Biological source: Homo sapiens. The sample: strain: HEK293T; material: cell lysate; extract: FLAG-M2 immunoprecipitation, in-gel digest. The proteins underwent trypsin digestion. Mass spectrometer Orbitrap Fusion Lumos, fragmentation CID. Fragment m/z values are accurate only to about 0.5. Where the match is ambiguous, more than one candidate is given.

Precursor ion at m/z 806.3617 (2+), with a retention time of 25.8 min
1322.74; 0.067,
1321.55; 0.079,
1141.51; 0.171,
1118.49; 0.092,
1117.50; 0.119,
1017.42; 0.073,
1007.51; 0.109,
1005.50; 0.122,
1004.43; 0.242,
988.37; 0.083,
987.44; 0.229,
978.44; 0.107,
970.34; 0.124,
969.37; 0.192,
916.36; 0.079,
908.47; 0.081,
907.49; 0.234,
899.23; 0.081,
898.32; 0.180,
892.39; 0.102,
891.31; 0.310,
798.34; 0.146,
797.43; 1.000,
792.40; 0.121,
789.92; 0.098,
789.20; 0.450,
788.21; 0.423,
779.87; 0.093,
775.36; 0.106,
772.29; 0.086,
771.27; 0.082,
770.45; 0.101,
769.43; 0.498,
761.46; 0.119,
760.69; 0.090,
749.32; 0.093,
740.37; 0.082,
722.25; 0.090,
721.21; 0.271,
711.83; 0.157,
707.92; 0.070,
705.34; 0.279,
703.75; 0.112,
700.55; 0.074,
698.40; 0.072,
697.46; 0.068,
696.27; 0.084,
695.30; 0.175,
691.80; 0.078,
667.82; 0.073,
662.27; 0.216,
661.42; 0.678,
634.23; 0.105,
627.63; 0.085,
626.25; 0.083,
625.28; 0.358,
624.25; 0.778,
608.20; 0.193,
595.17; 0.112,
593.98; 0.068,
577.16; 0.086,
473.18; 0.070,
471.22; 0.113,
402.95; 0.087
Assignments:
- 577.16: y5+
- 634.23: y6+ or b6+
- 691.80: y12-H2O++
- 721.21: b7+
- 722.25: b7+ isotope
- 749.32: y13++
- 775.36: b8-NH3+
- 792.40: b8+
- 797.43: parent-H2O++
- 891.31: y8+
- 892.39: y8+ isotope
- 978.44: y9+ or b9+
- 1017.42: b10-H2O+
- 1117.50: y10-NH3+
- 1118.49: y10-NH3+ isotope
Match: GGPEHRSAWGEADSR
Estimated probability: 0.95
Monoisotopic mass: 1610.7186 Da
Protein match: Adenylate cyclase type 5 (ADCY5, O95622)
Location: 24-38
Taxon: Homo sapiens
Observed mass: 1610.709 Da